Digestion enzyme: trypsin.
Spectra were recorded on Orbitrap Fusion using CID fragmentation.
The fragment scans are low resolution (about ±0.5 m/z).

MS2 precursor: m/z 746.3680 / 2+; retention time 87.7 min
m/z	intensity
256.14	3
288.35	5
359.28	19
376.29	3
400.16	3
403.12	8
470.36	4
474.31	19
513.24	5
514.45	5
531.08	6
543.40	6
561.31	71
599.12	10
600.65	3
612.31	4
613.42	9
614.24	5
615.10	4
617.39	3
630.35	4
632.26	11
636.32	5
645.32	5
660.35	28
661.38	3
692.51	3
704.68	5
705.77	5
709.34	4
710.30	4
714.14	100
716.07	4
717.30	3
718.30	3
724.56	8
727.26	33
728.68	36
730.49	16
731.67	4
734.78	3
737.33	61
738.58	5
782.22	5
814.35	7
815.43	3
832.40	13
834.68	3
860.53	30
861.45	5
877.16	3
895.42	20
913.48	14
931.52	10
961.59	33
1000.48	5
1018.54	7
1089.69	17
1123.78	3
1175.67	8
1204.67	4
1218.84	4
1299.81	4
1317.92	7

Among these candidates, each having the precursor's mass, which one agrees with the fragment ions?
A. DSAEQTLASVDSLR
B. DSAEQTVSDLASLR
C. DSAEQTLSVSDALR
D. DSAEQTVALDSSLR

DSAEQTLSVSDALR, option C. Matched b and y ions: 11 for A, 12 for B, 18 for C and 12 for D.

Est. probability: 0.99
Assigned peaks:
| m/z | ion |
|---|---|
| 288.35 | y2+ |
| 359.28 | y3+ |
| 474.31 | y4+ |
| 561.31 | y5+ |
| 660.35 | y6+ |
| 860.53 | y8+ |
| 961.59 | y9+ |
| 1089.69 | y10+ |
| 403.12 | b4+ |
| 632.26 | b6+ |
| 832.40 | b8+ |
| 931.52 | b9+ |
| 1018.54 | b10+ |
| 1204.67 | b12+ |
| 543.40 | y5-H2O+ |
| 730.49 | y7-NH3+ |
| 256.14 | b3-H2O+ |
| 513.24 | b5-H2O+ |
| 814.35 | b8-H2O+ |
| 913.48 | b9-H2O+ |
| 1000.48 | b10-H2O+ |
| 737.33 | parent-H2O++ |
| 661.38 | y6+ isotope |
| 731.67 | y7-NH3+ isotope |
| 861.45 | y8+ isotope |